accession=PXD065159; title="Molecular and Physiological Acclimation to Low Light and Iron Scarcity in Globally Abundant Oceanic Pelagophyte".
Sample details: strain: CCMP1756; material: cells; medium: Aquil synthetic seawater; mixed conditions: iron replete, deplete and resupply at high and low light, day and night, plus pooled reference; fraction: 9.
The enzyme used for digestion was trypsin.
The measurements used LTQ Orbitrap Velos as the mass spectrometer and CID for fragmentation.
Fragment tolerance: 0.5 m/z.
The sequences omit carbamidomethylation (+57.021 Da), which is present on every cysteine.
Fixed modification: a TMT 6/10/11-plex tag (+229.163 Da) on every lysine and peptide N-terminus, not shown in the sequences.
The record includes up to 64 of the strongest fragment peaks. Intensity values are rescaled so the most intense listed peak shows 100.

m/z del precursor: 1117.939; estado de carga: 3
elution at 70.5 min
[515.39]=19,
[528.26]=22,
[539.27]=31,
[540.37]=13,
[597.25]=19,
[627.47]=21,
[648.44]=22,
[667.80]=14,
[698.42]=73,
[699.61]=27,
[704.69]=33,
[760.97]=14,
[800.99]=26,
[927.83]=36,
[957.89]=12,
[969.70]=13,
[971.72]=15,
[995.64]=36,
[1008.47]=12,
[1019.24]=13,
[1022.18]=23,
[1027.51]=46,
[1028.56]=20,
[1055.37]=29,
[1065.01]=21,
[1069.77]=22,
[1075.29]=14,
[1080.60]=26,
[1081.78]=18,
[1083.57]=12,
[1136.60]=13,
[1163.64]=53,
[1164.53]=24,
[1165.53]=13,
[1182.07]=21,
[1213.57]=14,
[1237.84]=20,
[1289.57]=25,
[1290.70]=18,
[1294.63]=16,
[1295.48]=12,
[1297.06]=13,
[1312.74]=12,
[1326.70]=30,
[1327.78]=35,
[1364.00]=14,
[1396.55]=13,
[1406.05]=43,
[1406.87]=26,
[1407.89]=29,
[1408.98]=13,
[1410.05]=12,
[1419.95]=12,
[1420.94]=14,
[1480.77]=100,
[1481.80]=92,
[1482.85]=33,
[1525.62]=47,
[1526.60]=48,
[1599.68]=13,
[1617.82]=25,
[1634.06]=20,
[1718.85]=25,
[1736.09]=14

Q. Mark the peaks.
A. 515.39 [y4], 1027.51 [y10], 1213.57 [y12 +AD], 1312.74 [y13 +V], 1480.77 [y15 +PA], 1617.82 [y16 +H], 1718.85 [y17 +T], 1327.78 [y26(2+)], 528.26 [b3 +GLQ], 627.47 [b4 +V], 698.42 [b5 +A], 995.64 [b8 +PAE], 1237.84 [b10 +LE], 1407.89 [b12 +GL], 1634.06 [b14 +LL], 1163.64 [b21(2+)], 1326.70 [b25(2+)], 1525.62 [b29(2+)], 927.83 [b16-H2O(2+)], 1294.63 [y13-H2O or b11], 699.61 [b5 iso1], 1028.56 [y10 iso1], 1408.98 [b12 iso1], 1481.80 [y15 iso1]

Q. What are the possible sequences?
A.
* GLQVAPAELEGLLLTHPAVADAGVVGEPDQR (prob. 99%)

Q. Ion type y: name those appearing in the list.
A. y4, y10, y12, y13, y15, y16, y17 and y26.

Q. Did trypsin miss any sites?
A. No site was missed.